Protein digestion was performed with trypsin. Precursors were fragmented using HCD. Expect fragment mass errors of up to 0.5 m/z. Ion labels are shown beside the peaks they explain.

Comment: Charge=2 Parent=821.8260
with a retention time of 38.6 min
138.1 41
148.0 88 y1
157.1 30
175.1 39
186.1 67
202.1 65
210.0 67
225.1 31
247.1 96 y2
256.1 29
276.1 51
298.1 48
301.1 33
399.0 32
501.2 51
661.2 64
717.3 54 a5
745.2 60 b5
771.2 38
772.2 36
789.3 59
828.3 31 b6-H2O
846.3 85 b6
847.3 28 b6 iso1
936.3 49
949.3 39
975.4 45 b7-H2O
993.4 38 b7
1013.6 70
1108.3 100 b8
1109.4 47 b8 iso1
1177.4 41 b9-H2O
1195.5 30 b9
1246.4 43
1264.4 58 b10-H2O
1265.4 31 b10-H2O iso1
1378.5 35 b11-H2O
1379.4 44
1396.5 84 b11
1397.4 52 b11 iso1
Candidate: DFQC(cam)H(cam)TFDSSNVE [70%]; none of these [30%]